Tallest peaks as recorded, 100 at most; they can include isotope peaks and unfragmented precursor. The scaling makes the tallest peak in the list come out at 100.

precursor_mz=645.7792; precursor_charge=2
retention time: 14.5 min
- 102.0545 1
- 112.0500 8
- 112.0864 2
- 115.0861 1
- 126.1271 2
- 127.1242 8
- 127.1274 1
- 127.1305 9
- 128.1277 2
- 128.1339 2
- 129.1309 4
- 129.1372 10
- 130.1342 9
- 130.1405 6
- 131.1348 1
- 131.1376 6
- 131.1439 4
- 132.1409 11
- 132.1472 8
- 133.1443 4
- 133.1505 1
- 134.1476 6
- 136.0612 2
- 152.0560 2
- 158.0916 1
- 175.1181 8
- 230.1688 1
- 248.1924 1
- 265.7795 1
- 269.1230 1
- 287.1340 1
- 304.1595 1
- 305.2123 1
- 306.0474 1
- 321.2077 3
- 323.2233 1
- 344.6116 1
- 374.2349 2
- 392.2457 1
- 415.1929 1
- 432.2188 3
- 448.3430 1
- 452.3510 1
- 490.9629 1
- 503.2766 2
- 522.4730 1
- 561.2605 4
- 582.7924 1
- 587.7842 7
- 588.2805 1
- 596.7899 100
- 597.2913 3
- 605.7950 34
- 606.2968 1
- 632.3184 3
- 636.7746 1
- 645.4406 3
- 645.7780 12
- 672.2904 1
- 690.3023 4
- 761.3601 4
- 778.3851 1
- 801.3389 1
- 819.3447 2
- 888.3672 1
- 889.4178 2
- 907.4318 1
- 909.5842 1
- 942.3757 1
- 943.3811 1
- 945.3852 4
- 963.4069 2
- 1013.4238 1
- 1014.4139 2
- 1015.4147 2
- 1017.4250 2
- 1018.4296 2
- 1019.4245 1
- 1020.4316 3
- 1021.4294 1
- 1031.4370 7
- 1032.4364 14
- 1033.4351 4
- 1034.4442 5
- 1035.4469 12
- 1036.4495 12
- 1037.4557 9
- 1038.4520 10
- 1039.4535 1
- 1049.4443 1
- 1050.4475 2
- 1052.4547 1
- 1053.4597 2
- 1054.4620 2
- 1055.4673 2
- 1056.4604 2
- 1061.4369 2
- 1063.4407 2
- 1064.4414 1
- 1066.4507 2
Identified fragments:
y1: 175.1181
y2: 304.1595
y3: 432.2188
y4: 561.2605
y5: 690.3023
y6: 819.3447
y1-17: 158.0916
y2-17: 287.1340
y3-17: 415.1929
y5-18: 672.2904
y6-18: 801.3389
b2-98: 503.2766
b3-98: 632.3184
b4-98: 761.3601
b5-98: 889.4178
p-98^2: 596.7899
p-18^2: 636.7746
p^2: 645.7780
immonium E: 102.0545
immonium R-17: 112.0864
whole tag: 305.2123
reporter: 126.1271
reporter: 127.1242
reporter: 127.1274
reporter: 127.1305
reporter: 128.1277
reporter: 128.1339
reporter: 129.1309
reporter: 129.1372
reporter: 130.1342
reporter: 130.1405
reporter: 131.1348
reporter: 131.1376
reporter: 131.1439
reporter: 132.1409
reporter: 132.1472
reporter: 133.1443
reporter: 133.1505
reporter: 134.1476
p-98^2 13C: 597.2913
Candidates:
* [TMTpro]-S[Phospho]EEEQER: 99%
Mods: a TMTpro tag on the N-terminus and phosphorylation on S1
Elemental formula: C42[13C]7H81N12[15N]2O24P
Theoretical neutral mass: 1289.5461 Da
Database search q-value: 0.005
Precursor neutral mass: 1289.544 Da
Cleavage: one end was not made by the enzyme

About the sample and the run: Experimental condition: fraction: 1. Cleavage enzyme: trypsin. Fragmentation was done with HCD.